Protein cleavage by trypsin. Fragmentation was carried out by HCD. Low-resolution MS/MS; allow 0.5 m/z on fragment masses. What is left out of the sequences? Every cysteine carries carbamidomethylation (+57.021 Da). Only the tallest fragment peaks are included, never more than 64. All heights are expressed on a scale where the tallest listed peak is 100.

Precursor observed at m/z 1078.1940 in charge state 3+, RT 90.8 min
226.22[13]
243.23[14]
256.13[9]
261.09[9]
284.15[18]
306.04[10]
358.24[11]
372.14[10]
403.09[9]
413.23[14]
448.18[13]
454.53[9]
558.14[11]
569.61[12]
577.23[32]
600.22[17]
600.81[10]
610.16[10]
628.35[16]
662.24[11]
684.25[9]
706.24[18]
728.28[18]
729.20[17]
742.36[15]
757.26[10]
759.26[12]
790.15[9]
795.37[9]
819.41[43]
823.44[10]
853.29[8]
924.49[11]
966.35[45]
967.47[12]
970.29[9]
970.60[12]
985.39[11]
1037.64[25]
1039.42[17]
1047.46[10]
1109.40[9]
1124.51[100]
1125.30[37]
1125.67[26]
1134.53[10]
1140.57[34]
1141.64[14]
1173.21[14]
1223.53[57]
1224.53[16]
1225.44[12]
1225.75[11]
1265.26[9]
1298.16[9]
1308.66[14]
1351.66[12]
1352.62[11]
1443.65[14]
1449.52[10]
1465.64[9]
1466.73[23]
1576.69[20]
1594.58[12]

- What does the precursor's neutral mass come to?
  3231.560 Da [(m/z − 1.00728) × 3].

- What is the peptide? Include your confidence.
  AVIEKPTGSEQPAGCLENQVSAFLEEICR, 0.99

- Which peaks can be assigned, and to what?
  256.13 is a3 | 284.15 is b3 | 413.23 is b4 | 448.18 is y3 | 577.23 is y4 | 706.24 is y5 | 819.41 is y6 | 966.35 is y7 | 967.47 is y7 M+1 | 1047.46 is y18++ | 1124.51 is y9 | 1134.53 is b22++ | 1140.57 is b11 | 1141.64 is b11 M+1 | 1223.53 is y10 | 1224.53 is y10 M+1 | 1298.16 is y23++ | 1308.66 is b13 | 1351.66 is y11 | 1352.62 is y11 M+1 | 1465.64 is y12 | 1576.69 is y13-H2O | 1594.58 is y13